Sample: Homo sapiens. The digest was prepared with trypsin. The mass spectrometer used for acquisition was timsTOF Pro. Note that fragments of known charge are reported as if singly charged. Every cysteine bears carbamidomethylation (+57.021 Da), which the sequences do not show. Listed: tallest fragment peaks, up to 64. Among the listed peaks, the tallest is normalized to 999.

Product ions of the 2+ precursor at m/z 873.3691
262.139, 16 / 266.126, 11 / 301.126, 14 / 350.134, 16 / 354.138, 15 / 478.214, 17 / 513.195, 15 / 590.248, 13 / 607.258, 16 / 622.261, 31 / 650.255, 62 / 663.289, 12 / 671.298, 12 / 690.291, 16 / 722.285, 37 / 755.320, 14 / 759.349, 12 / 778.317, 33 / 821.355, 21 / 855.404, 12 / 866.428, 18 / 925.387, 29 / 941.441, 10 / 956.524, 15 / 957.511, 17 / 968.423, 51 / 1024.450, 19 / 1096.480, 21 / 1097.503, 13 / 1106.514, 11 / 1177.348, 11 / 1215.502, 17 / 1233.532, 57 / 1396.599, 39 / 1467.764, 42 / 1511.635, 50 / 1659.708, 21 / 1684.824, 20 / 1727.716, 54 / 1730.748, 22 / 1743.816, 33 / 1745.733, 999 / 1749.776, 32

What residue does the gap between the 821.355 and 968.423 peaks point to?
The interval measures 147.068 and matches phenylalanine (F), residue mass 147.068.

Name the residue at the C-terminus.
Lysine, i.e. K.

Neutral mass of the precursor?
Evaluating 2 × (m/z − 1.00728) gives 1744.724 Da.

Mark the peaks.
y(2) +DK 262.14; y(4) +TN[Deamidated] 478.21; y(5) +E 607.26; y(6) +D 722.29; y(7) +V 821.36; y(8) +F 968.42; y(9) +Q 1096.48; y(10) +H 1233.53; y(11) +Y 1396.60; y(12) +D 1511.64; b(3) +SFD 350.13; b(4) +Y 513.20; b(5) +H 650.26; b(6) +Q 778.32; b(7) +F 925.39; b(8) +V 1024.45; y(11)-NH3++ 690.29; a(5) 622.26; precursor 1745.73

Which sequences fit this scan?
SFDYHQFVDETN[Deamidated]DK (prob. 0.95)

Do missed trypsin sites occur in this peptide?
There are none.

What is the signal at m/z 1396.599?
The ion at m/z 1396.599 is y(11), corresponding to the last 11 residues (YHQFVDETNDK), charge 1+.